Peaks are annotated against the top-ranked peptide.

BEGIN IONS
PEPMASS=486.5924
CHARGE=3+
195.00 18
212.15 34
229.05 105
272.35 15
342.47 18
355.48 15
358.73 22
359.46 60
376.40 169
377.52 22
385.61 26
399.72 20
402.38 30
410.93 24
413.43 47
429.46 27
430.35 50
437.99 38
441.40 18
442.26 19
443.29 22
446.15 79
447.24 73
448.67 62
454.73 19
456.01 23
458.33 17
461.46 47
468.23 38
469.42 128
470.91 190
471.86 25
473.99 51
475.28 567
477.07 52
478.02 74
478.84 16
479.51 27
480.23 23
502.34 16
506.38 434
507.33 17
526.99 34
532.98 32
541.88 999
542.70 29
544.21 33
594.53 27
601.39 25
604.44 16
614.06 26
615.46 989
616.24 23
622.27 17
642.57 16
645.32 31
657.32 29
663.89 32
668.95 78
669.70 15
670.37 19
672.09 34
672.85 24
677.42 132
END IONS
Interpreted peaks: 470.91 is y8(2+); 506.38 is y9(2+) +A; 541.88 is y10(2+) +A; 229.05 is b2 +NN; 376.40 is b3 +F; 615.46 is y5 or y11(2+); 377.52 is b3 13C
Sequence: NNFAAPVEIGNRR
Chance of being right: 99%
PTMs: none
Theoretical neutral mass: 1456.7535 Da
Precursor mass error: +1.3 ppm
Matched intensity: 53%
Backbone bonds with an ion: 4 of 12
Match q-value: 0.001
Taxon: Bemisia tabaci
Order not shown by the fragments: P6-R13

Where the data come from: Sample origin: Bemisia tabaci. Conditions of this sample: material: whole adult insects; medium: cotton seedlings. Peptides were produced with trypsin as the protease. MS/MS acquired on LTQ Orbitrap Velos. Fragment masses are of low resolution, good to about 0.5 m/z.